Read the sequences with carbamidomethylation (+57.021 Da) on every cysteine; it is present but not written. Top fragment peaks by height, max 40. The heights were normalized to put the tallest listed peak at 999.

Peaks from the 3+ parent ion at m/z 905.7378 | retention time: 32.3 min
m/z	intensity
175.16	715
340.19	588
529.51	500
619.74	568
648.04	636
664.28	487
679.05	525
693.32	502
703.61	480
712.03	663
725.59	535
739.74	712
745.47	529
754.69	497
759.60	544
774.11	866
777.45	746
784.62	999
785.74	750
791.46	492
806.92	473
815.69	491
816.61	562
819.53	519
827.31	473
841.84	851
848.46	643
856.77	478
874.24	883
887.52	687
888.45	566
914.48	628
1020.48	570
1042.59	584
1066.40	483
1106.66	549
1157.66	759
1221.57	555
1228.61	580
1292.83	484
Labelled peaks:
m/z 175.16: y1 +R
m/z 529.51: y4 +QII
m/z 777.45: y6 +M[Oxidation]T
m/z 848.46: y7 +A
m/z 1106.66: y9 +EE
m/z 1221.57: y10 +D
m/z 816.61: y14(2+)
m/z 874.24: y15(2+) +D
Likeliest peptide: EKDSPHM[Oxidation]QDPNQADEEAM[Oxidation]TQIIR - almost certain
PTMs: oxidation on M7 and oxidation on M18
Molecular formula: C109H175N33O44S2
Precursor error: +0.1 ppm
Matched intensity: 21%
Cleavages seen: 8 of 22
Protein match: Nuclear transcription factor Y subunit alpha (Nfya, P23708)
Protein positions: 322-344
Neutral mass: 2714.192 Da

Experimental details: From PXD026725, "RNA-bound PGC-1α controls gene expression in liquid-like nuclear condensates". Material from Mus musculus was analysed. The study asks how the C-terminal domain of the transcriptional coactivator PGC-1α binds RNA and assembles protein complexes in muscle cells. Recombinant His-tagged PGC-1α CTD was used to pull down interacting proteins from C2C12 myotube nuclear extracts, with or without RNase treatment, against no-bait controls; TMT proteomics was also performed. Peptides were generated by digestion with trypsin. The fragment scans are low resolution (about ±0.5 m/z).